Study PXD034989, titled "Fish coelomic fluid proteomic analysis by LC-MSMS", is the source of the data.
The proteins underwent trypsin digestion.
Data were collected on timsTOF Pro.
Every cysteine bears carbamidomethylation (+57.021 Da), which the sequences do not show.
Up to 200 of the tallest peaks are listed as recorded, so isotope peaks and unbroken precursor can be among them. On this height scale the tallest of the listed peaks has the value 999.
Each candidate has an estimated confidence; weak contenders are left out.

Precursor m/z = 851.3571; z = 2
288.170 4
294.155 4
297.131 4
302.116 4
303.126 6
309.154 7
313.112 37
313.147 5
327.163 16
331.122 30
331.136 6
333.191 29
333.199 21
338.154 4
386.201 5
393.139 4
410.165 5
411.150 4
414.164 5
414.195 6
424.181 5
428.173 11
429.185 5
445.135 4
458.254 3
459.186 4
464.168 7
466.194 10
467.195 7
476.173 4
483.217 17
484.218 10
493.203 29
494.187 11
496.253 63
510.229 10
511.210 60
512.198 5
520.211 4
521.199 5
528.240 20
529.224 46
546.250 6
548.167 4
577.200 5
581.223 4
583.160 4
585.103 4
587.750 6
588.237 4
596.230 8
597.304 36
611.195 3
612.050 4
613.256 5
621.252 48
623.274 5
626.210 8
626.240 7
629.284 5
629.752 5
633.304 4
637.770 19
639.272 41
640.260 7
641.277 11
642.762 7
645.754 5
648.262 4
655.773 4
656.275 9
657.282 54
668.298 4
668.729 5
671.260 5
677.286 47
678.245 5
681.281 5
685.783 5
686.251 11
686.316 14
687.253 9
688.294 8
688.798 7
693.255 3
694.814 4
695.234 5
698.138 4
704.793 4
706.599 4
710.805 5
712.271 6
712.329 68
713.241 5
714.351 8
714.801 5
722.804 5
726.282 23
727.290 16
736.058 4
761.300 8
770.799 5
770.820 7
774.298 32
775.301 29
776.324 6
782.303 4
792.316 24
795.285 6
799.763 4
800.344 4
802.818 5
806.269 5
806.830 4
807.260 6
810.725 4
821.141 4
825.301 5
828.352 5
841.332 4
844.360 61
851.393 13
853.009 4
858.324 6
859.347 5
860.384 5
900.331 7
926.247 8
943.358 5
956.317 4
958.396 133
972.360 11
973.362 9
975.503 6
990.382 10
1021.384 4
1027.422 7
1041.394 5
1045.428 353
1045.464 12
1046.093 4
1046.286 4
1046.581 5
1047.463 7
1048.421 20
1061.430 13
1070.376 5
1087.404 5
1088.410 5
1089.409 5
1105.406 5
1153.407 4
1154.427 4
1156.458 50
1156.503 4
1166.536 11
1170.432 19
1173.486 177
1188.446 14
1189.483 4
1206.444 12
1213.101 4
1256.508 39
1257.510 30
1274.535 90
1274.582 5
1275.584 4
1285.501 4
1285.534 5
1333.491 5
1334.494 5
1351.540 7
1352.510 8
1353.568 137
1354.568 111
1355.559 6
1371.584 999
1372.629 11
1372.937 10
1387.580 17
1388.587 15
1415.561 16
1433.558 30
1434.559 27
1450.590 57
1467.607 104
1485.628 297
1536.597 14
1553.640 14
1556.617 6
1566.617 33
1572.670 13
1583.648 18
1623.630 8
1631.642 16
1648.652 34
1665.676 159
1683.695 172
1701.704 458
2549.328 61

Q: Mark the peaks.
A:
* 333.19 = y2 +WK
* 496.25 = y3 +Y
* 597.30 = y4 +T
* 712.33 = y5 +D
* 958.40 = y7 +DM
* 1045.43 = y8 +S
* 1173.49 = y9 +Q
* 1274.54 = y10 +T
* 637.77 = y10²⁺
* 1371.58 = y11 +P
* 1485.63 = y12 +N
* 1572.67 = y13 +S
* 331.12 = b3 +ESN
* 428.17 = b4 +P
* 529.22 = b5 +T
* 657.28 = b6 +Q
* 859.35 = b8 +SD
* 990.38 = b9 +M
* 1105.41 = b10 +D
* 1027.42 = y8-H2O
* 1156.46 = y9-NH3
* 1353.57 = y11-H2O
* 677.29 = y11-H2O²⁺
* 1467.61 = y12-H2O
* 313.11 = b3-H2O
* 410.17 = b4-H2O
* 411.15 = b4-NH3
* 511.21 = b5-H2O
* 512.20 = b5-NH3
* 639.27 = b6-H2O
* 640.26 = b6-NH3
* 841.33 = b8-H2O
* 1087.40 = b10-H2O
* 1188.45 = b11-H2O
* 303.13 = a3
* 629.28 = a6
* 1701.70 = prec
* 309.15 = PTQ-H2O internal
* 313.15 = NPT internal
* 327.16 = PTQ internal
* 414.20 = PTQS internal
* 1088.41 = b10-H2O isotope
* 1089.41 = b10-H2O 2nd isotope
* 1354.57 = y11-H2O isotope
* 1355.56 = y11-H2O 2nd isotope

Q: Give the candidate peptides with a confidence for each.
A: ESNPTQSDMDTYWK (99%)